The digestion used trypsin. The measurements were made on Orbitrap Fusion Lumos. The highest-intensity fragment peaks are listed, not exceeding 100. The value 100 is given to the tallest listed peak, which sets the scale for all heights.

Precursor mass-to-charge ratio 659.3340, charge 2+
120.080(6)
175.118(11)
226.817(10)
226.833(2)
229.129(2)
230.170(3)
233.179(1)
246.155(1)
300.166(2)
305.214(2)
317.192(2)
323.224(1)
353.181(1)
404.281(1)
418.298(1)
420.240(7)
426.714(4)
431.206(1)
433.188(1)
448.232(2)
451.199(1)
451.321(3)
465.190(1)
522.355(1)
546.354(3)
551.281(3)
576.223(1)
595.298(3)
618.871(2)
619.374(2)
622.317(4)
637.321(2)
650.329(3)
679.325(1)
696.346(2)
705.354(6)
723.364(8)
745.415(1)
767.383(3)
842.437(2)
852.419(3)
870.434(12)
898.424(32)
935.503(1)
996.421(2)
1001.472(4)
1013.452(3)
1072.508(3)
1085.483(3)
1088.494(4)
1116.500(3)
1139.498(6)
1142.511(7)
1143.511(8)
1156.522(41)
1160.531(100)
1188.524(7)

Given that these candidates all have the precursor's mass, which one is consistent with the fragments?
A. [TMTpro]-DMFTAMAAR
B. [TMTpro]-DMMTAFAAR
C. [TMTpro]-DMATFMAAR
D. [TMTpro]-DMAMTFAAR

C fits best.

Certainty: confident
Peak identities: 175.118 y(1), 246.155 y(2), 317.192 y(3), 448.232 y(4), 595.298 y(5), 696.346 y(6), 767.383 y(7), 898.424 y(8), 420.240 b(1), 551.281 b(2), 622.317 b(3), 723.364 b(4), 870.434 b(5), 1001.472 b(6), 1072.508 b(7), 229.129 y(2)-NH3, 300.166 y(3)-NH3, 431.206 y(4)-NH3, 679.325 y(6)-NH3, 705.354 b(4)-H2O, 852.419 b(5)-H2O, 842.437 a(5), 650.329 p-H2O++, 451.199 int. MATF, 120.080 imm F, 305.214 cleaved tag